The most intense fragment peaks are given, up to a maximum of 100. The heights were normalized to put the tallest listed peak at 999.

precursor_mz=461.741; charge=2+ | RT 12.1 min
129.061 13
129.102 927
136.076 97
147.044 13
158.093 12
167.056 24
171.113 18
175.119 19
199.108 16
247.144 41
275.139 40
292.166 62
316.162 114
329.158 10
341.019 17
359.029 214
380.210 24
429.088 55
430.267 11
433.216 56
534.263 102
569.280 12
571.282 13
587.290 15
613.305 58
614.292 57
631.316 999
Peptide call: YKPTSNGR
Certainty: 99%
Runners-up: none in contention
Mods: none
Chemical formula: C39H63N13O13
Matched intensity: 55%
Bonds covered: 5 of 7
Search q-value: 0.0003
Protein: Large ribosomal subunit protein uL2 (rplB, A0A0D7XL83)
Protein positions: 6-13
Species: Bacillus amyloliquefaciens
Fragment assignments: {"136.076": "Y immonium", "158.093": "y1-17", "171.113": "int. PT-28", "175.119": "y1", "199.108": "int. PT", "275.139": "b2-17", "292.166": "b2", "316.162": "y6^2+", "329.158": "y3-17", "380.210": "y7^2+", "433.216": "y4", "534.263": "y5", "613.305": "y6-18", "614.292": "y6-17", "631.316": "y6"}

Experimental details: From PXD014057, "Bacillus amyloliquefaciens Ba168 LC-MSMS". The sample was prepared from Bacillus amyloliquefaciens. The sample: strain: Ba168 (CGMCC 6462); material: culture supernatant proteins; medium: inorganic nitrogen medium (glucose, ammonium sulfate); time: 72 h; extract: ammonium sulfate precipitate, tryptic digest. Cleavage enzyme: trypsin. Source instrument: Q Exactive.